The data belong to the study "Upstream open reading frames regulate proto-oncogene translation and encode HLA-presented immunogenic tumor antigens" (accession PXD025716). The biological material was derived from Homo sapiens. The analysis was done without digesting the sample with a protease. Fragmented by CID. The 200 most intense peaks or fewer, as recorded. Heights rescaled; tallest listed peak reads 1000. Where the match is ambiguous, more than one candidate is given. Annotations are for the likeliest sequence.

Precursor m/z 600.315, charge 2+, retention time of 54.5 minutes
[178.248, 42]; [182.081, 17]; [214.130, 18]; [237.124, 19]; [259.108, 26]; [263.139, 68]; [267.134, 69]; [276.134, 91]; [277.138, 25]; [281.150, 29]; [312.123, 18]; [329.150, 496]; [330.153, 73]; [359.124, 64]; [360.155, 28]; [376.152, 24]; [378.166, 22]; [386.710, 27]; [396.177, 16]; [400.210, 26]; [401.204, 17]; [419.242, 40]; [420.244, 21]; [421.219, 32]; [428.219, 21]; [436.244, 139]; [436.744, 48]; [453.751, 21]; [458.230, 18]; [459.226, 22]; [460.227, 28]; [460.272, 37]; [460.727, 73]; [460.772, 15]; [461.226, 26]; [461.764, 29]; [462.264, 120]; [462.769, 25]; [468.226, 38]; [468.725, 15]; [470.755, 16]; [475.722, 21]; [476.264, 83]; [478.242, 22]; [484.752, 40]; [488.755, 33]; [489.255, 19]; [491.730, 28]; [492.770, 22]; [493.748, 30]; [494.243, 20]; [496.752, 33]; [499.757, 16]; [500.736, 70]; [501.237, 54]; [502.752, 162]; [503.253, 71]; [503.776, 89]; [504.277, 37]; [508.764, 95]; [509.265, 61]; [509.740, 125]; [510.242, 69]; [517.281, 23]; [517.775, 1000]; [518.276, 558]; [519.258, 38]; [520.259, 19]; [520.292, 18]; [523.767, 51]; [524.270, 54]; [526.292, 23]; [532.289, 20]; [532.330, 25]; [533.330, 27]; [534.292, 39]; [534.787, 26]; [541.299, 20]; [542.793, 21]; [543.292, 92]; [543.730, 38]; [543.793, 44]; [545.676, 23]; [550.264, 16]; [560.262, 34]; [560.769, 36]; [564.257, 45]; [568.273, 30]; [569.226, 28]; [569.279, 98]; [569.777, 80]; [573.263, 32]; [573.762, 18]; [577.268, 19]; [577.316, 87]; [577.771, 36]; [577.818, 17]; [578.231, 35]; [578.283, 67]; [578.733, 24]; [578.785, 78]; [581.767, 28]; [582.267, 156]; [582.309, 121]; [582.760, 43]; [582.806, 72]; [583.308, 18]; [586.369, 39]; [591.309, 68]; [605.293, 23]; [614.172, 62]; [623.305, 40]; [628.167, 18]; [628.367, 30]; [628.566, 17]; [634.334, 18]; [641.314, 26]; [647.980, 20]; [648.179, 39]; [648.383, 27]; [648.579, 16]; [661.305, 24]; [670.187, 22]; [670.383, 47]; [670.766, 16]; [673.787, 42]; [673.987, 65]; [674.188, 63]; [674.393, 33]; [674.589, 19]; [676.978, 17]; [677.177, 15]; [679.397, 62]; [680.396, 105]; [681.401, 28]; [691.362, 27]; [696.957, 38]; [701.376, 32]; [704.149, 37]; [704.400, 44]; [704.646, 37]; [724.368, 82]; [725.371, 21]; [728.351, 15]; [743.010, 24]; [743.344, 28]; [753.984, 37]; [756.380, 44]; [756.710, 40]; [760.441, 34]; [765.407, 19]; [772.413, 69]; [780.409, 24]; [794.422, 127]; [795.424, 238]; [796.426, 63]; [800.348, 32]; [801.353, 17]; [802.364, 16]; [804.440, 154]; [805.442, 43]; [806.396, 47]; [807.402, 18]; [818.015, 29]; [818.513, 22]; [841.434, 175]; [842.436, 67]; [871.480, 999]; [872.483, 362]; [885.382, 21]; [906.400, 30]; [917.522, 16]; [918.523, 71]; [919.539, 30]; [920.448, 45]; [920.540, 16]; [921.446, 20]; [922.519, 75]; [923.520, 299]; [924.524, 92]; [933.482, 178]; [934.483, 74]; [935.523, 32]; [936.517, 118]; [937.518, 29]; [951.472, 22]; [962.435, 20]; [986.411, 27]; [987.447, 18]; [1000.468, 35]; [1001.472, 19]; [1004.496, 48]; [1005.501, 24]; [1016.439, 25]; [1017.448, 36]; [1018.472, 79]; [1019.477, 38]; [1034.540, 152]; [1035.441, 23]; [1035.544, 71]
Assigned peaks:
mz,ion
329.150,y2
428.219,y3
724.368,y6
214.130,b2
476.264,b4
701.376,b6
772.413,b7
386.710,b7²⁺
871.480,b8
436.244,b8²⁺
1034.540,b9
517.775,b9²⁺
591.309,precursor-H2O²⁺
419.242,internal RVY
330.153,y2 M+1
420.244,internal RVY M+1
436.744,b8²⁺ M+1
518.276,b9²⁺ M+1
725.371,y6 M+1
872.483,b8 M+1
1035.544,b9 M+1
Peptide call: GRVYPQAVYF [0.99]
Intensity explained: 35%
Backbone bonds with an ion: 6 of 9
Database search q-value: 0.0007
Organism: Homo sapiens
Precursor neutral mass: 1198.615 Da
Stretches of unproven order: G1-R2, V3-Y4, P5-Q6
Probable co-eluting peptide: GRYTVGGLETF/2 at m/z 600.31, with y2 267.134, y3 396.177, b4 478.242, y4 509.265, y6 623.305, b6 634.334, b8 804.440, b9 933.482